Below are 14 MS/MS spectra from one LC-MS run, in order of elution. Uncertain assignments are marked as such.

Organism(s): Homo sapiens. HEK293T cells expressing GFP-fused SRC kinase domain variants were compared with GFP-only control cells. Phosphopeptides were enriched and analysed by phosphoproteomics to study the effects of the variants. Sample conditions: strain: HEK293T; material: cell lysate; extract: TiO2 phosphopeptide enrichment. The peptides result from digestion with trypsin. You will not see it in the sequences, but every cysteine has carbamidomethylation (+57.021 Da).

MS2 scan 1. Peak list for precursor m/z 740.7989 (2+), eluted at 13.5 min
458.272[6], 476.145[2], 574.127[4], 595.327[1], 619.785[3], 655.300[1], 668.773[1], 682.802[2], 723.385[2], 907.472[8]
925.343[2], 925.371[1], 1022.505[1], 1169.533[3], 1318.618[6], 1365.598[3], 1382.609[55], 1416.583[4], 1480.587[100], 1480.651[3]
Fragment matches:
| m/z | ion |
|---|---|
| 458.272 | y4 |
| 595.327 | y5 |
| 723.385 | y7 |
| 907.472 | y9 |
| 1022.505 | y10 |
| 1169.533 | y11 |
| 668.773 | y12(2+) |
| 574.127 | b5 |
| 619.785 | y12-H3PO4(2+) |
| 476.145 | b5-H3PO4 |
| 925.343 | b10-H3PO4 |
| 1480.587 | prec |
Call: SGS(ph)M(ox)DPSGAHPSVR (90%) / S(ph)GSM(ox)DPSGAHPSVR (10%)
Localization is not certain.
Mass error: +1.3 ppm
From protein: KH domain-containing, RNA-binding, signal transduction-associated protein 1 (KHDRBS1, Q07666)

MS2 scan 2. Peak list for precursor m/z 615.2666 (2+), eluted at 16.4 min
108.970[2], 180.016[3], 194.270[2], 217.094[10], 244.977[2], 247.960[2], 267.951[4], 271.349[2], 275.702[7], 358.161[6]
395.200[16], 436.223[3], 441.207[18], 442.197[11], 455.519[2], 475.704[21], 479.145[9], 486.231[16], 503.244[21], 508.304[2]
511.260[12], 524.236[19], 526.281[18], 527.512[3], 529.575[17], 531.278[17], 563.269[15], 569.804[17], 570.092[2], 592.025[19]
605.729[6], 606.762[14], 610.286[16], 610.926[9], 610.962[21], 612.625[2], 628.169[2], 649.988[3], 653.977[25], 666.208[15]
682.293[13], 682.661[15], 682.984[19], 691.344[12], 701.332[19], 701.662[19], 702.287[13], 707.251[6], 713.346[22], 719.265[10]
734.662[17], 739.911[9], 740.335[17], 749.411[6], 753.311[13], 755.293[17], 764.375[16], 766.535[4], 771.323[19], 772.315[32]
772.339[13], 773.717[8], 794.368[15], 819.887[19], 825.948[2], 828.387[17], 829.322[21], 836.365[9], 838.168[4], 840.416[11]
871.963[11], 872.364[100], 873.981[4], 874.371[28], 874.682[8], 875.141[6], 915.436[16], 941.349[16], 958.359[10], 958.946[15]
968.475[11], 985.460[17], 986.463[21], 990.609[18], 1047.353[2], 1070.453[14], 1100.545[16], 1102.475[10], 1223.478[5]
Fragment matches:
| m/z | ion |
|---|---|
| 771.323 | y5 |
| 872.364 | y6 |
| 985.460 | y7 |
| 358.161 | b3 |
| 958.359 | b7 |
| 511.260 | y4-NH3 |
| 606.762 | prec-NH3(2+) |
| 986.463 | y7 M+1 |
Call: EDITY(ph)QQPR (95%)
Mass error: +5.0 ppm
From protein: Alpha-ketoglutarate-dependent dioxygenase alkB homolog 3 (ALKBH3, Q96Q83)

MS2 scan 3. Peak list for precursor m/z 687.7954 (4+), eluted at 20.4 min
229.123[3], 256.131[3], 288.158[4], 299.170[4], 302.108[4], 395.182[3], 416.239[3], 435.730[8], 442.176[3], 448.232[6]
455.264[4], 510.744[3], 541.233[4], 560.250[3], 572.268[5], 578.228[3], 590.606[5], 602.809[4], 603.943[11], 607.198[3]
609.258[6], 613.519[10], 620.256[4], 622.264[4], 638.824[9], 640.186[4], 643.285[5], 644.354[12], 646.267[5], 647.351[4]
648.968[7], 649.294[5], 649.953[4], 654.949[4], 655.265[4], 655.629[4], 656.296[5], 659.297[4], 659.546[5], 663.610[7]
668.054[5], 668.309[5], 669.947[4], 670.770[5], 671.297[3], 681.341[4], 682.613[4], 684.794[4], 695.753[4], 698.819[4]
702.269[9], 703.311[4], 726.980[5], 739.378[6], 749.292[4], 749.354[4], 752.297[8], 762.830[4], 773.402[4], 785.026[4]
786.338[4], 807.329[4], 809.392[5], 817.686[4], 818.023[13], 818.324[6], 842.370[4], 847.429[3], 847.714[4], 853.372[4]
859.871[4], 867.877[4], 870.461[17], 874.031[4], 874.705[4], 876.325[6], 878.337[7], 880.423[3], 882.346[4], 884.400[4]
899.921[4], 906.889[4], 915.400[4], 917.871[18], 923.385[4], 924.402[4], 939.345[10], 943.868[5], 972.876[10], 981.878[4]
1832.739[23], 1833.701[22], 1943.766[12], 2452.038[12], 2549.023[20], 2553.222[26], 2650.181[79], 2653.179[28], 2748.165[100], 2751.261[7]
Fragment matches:
| m/z | ion |
|---|---|
| 448.232 | y4 |
| 644.354 | y6 |
| 773.402 | y7 |
| 870.461 | y8 |
| 435.730 | y8(2+) |
| 603.943 | y17(3+) |
| 671.297 | y19(3+) |
| 2549.023 | y24 |
| 874.031 | y25(3+) |
| 455.264 | b5 |
| 622.264 | b6 |
| 939.345 | b9 |
| 670.770 | b13(2+) |
| 702.269 | b20(3+) |
| 853.372 | y16-NH3(2+) |
| 2748.165 | prec |
Call: KAPSAS(ph)DSDSKADS(ph)DGAKPEPVAMAR (55%) / KAPS(ph)ASDSDSKADS(ph)DGAKPEPVAMAR (15%) / KAPSASDS(ph)DSKADS(ph)DGAKPEPVAMAR (10%)
Localization is not certain.
From protein: Hepatoma-derived growth factor-related protein 2 (HDGFL2, Q7Z4V5)

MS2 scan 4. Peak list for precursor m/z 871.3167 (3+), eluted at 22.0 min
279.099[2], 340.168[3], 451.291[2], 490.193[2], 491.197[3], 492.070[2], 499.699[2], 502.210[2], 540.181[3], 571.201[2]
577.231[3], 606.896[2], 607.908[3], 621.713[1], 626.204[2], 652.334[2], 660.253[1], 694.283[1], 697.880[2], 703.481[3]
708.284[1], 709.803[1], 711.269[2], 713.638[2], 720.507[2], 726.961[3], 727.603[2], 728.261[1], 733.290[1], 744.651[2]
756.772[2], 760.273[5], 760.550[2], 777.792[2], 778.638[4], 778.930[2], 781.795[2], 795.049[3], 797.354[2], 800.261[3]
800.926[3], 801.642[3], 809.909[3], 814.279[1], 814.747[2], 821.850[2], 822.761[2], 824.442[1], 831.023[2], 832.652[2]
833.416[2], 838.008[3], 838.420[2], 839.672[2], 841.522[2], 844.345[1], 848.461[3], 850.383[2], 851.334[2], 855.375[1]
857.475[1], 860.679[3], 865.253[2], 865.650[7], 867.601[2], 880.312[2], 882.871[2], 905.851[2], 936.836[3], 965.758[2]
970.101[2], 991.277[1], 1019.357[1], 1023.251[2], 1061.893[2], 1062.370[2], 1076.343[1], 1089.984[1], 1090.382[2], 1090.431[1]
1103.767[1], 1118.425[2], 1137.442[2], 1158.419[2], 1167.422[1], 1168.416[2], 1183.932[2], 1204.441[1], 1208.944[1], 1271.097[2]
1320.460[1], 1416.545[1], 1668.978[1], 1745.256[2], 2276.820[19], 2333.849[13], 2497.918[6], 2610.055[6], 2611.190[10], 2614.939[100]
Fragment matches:
| m/z | ion |
|---|---|
| 660.253 | y5 |
| 499.699 | y9(2+) |
| 756.772 | y12(2+) |
| 814.279 | y13(2+) |
| 936.836 | y16(2+) |
| 1061.893 | y18(2+) |
| 1090.382 | y19(2+) |
| 2276.820 | y20 |
| 2333.849 | y21 |
| 1167.422 | y21(2+) |
| 279.099 | b2 |
| 490.193 | b5 |
| 577.231 | b6 |
| 1158.419 | y21-H2O(2+) |
| 865.650 | prec-NH3(3+) |
Call: DYGPGSYGGMDRDY(ph)GHGSY(ph)GGQR (90%)
Mass error: +0.8 ppm
From protein: DBIRD complex subunit ZNF326 (ZNF326, Q5BKZ1)

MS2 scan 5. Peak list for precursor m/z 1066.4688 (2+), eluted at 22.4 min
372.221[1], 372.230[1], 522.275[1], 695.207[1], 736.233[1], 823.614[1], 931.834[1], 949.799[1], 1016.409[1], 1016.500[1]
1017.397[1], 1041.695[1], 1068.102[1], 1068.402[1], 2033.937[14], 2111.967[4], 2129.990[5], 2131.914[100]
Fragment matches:
| m/z | ion |
|---|---|
| 372.221 | y4 |
| 736.233 | b6 |
| 2131.914 | prec |
Call: KVSS(ph)SS(ph)PQSGCPSPTIPAGK (10%) / KVS(ph)SSS(ph)PQSGCPSPTIPAGK (10%) / KVSSS(ph)S(ph)PQSGCPSPTIPAGK (5%) / KVSSSS(ph)PQSGCPS(ph)PTIPAGK (5%)
Localization is not certain.

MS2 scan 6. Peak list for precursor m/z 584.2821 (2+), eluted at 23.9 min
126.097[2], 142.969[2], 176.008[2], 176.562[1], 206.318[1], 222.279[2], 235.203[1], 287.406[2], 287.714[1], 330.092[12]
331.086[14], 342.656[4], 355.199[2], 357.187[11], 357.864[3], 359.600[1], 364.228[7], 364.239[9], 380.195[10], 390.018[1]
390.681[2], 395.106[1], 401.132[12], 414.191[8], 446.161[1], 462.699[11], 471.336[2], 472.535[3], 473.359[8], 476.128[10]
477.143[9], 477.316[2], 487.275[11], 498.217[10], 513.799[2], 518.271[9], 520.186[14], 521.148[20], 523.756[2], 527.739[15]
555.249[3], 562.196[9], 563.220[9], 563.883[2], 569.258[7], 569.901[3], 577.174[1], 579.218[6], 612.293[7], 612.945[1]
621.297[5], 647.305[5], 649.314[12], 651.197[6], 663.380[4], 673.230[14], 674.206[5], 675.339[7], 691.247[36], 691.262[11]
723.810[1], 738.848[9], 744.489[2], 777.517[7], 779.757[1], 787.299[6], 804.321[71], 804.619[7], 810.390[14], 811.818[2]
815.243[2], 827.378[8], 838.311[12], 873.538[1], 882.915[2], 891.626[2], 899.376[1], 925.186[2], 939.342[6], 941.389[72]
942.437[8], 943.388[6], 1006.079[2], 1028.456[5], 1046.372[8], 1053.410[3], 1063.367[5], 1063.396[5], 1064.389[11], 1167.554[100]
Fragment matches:
| m/z | ion |
|---|---|
| 562.196 | y4 |
| 691.247 | y5 |
| 804.321 | y6 |
| 941.389 | y7 |
| 527.739 | y8(2+) |
| 364.239 | b3 |
| 477.316 | b4 |
| 663.380 | b6 |
| 673.230 | y5-H2O |
| 674.206 | y5-NH3 |
| 787.299 | y6-NH3 |
| 1167.554 | prec |
| 380.195 | int(HLE) |
Call: IIHLEGSY(ph)R (99%)
Mass error: +1.0 ppm
From protein: Cingulin-like protein 1 (CGNL1, Q0VF96)

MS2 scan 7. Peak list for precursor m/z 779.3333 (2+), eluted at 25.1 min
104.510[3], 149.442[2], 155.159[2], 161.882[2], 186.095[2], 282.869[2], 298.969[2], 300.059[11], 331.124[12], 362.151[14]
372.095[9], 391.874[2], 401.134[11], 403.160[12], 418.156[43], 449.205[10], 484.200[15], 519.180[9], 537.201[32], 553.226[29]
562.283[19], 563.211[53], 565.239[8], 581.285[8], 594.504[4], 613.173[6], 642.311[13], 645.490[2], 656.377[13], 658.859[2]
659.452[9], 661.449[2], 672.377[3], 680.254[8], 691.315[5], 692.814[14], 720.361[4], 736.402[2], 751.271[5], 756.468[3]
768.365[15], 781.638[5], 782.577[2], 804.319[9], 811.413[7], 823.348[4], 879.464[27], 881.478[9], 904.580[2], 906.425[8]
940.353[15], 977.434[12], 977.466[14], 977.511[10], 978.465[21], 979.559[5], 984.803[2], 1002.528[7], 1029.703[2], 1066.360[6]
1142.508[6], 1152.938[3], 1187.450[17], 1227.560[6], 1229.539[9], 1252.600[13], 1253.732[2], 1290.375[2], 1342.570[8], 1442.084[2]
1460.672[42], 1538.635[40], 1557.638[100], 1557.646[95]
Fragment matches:
| m/z | ion |
|---|---|
| 656.377 | y6 |
| 977.434 | y9 |
| 1227.560 | y11 |
| 1342.570 | y12 |
| 331.124 | b3 |
| 418.156 | b4 |
| 879.464 | y9-H3PO4 |
| 401.134 | b4-NH3 |
| 563.211 | b5-H2O |
| 804.319 | b8-H3PO4 |
Call: SQDSYPGS(ph)PSLSPR (90%)
Mass error: +0.8 ppm
From protein: Ran-binding protein 10 (RANBP10, Q6VN20)

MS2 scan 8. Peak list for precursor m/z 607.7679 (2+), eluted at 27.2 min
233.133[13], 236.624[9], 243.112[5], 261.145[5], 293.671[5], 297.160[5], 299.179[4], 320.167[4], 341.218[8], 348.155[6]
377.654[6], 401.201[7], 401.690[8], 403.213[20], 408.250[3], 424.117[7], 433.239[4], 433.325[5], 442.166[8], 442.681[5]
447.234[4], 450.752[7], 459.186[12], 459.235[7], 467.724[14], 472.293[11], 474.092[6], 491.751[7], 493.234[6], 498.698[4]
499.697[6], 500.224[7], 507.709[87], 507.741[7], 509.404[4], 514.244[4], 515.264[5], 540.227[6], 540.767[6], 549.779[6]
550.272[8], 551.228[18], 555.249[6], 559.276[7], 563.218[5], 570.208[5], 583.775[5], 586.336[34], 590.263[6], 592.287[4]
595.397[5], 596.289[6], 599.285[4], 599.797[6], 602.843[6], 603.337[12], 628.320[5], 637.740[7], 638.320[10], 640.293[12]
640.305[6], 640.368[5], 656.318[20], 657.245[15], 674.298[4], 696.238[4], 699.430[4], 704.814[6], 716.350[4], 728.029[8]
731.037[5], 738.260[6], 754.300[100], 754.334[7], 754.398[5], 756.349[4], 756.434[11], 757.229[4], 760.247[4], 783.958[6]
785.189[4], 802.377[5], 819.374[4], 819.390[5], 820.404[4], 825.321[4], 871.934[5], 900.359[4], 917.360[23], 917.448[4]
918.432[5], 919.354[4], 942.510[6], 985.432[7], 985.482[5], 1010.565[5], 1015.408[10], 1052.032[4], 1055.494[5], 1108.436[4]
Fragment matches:
| m/z | ion |
|---|---|
| 403.213 | y3 |
| 570.208 | y4 |
| 657.245 | y5 |
| 754.300 | y6 |
| 377.654 | y6(2+) |
| 917.360 | y7 |
| 459.186 | y7(2+) |
| 507.709 | y8(2+) |
| 551.228 | y9(2+) |
| 559.276 | y5-H3PO4 |
| 656.318 | y6-H3PO4 |
| 819.390 | y7-H3PO4 |
| 498.698 | y8-H2O(2+) |
| 348.155 | int(SPY) |
Call: LSPYPSS(ph)PMR (95%)
Mass error: +0.8 ppm
From protein: WD repeat-containing protein 47 (WDR47, O94967)

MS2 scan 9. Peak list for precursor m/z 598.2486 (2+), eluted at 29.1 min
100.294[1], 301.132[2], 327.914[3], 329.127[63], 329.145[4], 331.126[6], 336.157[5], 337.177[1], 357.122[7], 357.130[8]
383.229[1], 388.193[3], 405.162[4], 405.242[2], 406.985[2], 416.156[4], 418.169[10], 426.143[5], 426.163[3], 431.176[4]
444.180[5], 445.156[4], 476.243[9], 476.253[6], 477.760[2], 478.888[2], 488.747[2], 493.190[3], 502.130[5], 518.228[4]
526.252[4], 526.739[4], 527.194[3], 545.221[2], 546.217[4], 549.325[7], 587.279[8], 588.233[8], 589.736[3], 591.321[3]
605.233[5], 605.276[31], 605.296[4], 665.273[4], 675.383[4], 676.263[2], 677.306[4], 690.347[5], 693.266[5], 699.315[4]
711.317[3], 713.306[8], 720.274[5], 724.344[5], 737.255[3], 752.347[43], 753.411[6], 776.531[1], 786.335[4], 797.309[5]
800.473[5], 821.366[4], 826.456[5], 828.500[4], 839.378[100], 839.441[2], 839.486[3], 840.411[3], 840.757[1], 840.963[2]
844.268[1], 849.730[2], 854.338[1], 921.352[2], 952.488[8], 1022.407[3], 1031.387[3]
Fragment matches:
| m/z | ion |
|---|---|
| 476.243 | y4 |
| 605.276 | y5 |
| 752.347 | y6 |
| 839.378 | y7 |
| 357.122 | b2 |
| 720.274 | b5 |
| 821.366 | y7-H2O |
| 426.143 | b3-H2O |
| 1031.387 | b8-H2O |
| 329.127 | a2 |
| 416.156 | a3 |
| 589.736 | prec-NH3(2+) |
Call: Y(ph)LSFEAEEK (95%)
Mass error: -1.6 ppm
From protein: Pogo transposable element with ZNF domain (POGZ, Q7Z3K3)

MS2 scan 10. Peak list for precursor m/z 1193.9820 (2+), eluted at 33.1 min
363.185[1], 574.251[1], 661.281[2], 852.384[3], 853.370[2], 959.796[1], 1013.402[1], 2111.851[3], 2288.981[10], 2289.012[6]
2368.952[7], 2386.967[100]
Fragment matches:
| m/z | ion |
|---|---|
| 363.185 | y3 |
| 852.384 | y7 |
| 2111.851 | b20 |
| 574.251 | b7-H2O |
| 661.281 | b8-H3PO4 |
| 2386.967 | prec |
Call: SSTSGATS(ph)FGSNEEISECLSEK (15%) / SSTSGATSFGS(ph)NEEISECLSEK (15%) / SSTS(ph)GATSFGSNEEISECLSEK (10%) / SSTSGAT(ph)SFGSNEEISECLSEK (10%)
Localization is not certain.

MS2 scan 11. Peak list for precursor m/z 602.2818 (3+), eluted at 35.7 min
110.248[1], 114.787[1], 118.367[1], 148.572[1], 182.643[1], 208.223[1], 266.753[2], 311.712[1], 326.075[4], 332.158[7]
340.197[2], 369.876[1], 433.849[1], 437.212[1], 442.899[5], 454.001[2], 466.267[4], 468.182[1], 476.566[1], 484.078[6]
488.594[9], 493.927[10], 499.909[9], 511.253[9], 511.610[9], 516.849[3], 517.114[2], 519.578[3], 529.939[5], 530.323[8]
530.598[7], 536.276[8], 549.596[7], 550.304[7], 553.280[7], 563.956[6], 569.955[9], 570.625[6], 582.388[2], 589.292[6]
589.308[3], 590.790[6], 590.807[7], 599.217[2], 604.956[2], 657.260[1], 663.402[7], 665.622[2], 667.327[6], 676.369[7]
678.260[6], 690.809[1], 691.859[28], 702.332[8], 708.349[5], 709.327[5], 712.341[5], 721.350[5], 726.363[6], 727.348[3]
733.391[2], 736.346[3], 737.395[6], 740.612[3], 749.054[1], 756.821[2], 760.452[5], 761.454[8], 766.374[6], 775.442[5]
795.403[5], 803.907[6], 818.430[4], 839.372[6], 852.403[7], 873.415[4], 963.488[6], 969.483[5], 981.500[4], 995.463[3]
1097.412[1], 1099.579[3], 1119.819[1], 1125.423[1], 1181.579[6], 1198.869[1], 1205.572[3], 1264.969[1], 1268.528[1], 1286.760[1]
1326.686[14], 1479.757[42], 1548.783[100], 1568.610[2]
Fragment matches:
| m/z | ion |
|---|---|
| 589.292 | y5 |
| 726.363 | y6 |
| 873.415 | y7 |
| 437.212 | y7(2+) |
| 1099.579 | y9 |
| 550.304 | y9(2+) |
| 691.859 | y12(2+) |
| 1479.757 | y13 |
| 493.927 | y13(3+) |
| 852.403 | y15(2+) |
| 326.075 | b3 |
| 708.349 | y6-H2O |
| 709.327 | y6-NH3 |
| 969.483 | y8-NH3 |
| 1548.783 | y14-H3PO4 |
| 721.350 | b8-H3PO4 |
| 981.500 | b10-H3PO4 |
| 756.821 | b14-H2O(2+) |
| 737.395 | int(PELLFH) |
Call: TGS(ph)PGPELLFHEGQQK (55%) / T(ph)GSPGPELLFHEGQQK (45%)
Localization is not certain.
From protein: Zinc finger MYM-type protein 3 (ZMYM3, Q14202)

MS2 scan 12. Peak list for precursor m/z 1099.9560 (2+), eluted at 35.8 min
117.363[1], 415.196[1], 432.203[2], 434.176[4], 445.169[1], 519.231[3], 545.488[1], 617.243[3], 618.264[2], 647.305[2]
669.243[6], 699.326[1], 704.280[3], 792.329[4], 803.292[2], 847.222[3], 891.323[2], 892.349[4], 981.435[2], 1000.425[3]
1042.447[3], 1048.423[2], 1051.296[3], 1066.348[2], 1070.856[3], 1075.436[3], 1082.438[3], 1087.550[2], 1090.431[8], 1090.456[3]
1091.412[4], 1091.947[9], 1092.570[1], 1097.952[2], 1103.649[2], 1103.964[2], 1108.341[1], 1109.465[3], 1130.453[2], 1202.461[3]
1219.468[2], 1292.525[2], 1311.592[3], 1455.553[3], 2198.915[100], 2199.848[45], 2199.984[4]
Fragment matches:
| m/z | ion |
|---|---|
| 432.203 | y3 |
| 519.231 | y4 |
| 1090.431 | y8 |
| 1219.468 | y9 |
| 415.196 | b4 |
| 617.243 | b6 |
| 704.280 | b7 |
| 1109.465 | b10 |
| 1202.461 | y9-NH3 |
Call: NSNVDSSYLESLY(ph)QSCPR (40%) / NSNVDSSYLES(ph)LYQSCPR (25%) / NSNVDSSYLESLYQS(ph)CPR (20%)
Localization is not certain.
From protein: Zinc finger CCCH-type antiviral protein 1 (ZC3HAV1, Q7Z2W4)

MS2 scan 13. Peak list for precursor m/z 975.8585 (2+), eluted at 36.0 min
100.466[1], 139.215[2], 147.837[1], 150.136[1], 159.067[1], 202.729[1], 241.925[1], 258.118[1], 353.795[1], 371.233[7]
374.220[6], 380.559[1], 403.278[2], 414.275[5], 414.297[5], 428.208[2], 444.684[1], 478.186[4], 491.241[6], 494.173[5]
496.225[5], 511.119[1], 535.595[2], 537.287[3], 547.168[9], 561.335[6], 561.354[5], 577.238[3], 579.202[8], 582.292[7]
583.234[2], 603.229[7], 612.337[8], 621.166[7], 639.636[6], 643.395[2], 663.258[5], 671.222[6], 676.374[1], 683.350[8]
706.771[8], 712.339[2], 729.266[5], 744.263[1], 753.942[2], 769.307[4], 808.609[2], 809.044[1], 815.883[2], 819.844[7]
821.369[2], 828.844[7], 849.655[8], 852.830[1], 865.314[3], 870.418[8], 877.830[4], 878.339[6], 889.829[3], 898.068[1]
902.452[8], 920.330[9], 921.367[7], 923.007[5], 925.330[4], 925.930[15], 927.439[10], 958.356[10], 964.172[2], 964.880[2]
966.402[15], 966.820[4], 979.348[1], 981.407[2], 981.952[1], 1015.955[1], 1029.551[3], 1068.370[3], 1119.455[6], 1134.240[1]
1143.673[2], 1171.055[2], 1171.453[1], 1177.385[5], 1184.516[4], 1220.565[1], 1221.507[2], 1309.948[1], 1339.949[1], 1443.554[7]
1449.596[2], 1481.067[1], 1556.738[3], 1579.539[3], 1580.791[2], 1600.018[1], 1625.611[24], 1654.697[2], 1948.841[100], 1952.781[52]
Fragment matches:
| m/z | ion |
|---|---|
| 663.258 | y4 |
| 865.314 | y6 |
| 583.234 | b6 |
| 769.307 | b7 |
| 478.186 | b5-H2O |
| 1068.370 | b10-H2O |
Call: SSSFSSWDDSSDSY(ph)WK (60%) / SSSFSSWDDSSDS(ph)YWK (25%)
Localization is not certain.
From protein: ADP-ribosylation factor GTPase-activating protein 3 (ARFGAP3, Q9NP61)

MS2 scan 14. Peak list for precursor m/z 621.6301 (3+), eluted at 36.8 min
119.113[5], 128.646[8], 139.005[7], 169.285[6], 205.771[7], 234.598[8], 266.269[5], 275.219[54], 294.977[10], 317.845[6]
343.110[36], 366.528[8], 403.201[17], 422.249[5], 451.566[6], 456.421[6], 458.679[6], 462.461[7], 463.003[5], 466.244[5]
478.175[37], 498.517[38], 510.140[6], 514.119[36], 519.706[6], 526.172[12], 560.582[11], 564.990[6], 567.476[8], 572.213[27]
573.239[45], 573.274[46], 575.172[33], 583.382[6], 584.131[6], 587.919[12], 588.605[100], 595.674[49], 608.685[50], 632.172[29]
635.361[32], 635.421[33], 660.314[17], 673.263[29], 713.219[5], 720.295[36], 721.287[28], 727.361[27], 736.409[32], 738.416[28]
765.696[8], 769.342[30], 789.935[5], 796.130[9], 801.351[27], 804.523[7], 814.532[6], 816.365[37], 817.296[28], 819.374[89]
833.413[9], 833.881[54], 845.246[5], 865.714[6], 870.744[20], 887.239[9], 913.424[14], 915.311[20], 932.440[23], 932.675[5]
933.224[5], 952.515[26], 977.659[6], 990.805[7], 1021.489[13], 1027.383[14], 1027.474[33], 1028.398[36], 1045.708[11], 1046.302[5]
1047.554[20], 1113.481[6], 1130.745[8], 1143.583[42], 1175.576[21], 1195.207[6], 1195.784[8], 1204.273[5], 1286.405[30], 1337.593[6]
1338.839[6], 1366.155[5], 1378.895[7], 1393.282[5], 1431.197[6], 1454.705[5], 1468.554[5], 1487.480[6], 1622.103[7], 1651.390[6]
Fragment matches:
| m/z | ion |
|---|---|
| 720.295 | y5 |
| 819.374 | y6 |
| 932.440 | y7 |
| 1175.576 | y10 |
| 833.881 | y15(2+) |
| 588.605 | y16(3+) |
| 478.175 | b5 |
| 1143.583 | b12 |
| 801.351 | y6-H2O |
| 1454.705 | y13-H3PO4 |
| 833.413 | y16-H3PO4(2+) |
| 913.424 | b10-H2O |
Call: VPGGS(ph)PLGVSLVY(ph)SDKK (98%)
Mass error: +3.0 ppm
From protein: Protein capicua homolog (CIC, Q96RK0)